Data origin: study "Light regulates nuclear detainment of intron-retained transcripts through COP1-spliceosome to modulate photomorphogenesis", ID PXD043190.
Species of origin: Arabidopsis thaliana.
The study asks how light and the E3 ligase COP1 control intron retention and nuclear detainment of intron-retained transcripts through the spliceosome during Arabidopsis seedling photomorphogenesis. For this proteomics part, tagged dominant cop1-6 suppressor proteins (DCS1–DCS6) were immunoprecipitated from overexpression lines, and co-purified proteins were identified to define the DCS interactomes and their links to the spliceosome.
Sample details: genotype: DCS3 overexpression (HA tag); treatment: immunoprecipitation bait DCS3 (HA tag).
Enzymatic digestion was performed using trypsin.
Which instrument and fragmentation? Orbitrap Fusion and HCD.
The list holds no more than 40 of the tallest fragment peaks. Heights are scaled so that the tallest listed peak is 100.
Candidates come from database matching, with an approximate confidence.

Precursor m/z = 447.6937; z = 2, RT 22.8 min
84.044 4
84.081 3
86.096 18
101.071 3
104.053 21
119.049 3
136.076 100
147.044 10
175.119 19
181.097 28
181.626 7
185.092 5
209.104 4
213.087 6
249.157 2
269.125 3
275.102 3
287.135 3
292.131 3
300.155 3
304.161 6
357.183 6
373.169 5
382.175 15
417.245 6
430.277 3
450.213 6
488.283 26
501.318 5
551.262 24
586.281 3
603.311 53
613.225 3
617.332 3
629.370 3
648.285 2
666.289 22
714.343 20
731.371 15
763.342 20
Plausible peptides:
#1 MPDTGSMR | 99%
PTMs: none | Calculated mass: 893.3735 Da | Mass error: -0.8 ppm | Intensity explained: 27% | Bond coverage: 5 of 7 | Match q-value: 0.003 | Precursor neutral mass: 893.373 Da | Order not fixed by the main ion series: G5-M7
Peak labels:
104.053 imm. M
175.119 y1+
373.169 y7-H2O++
382.175 y7++
450.213 y4+
551.262 y5+
666.289 y6+
763.342 y7+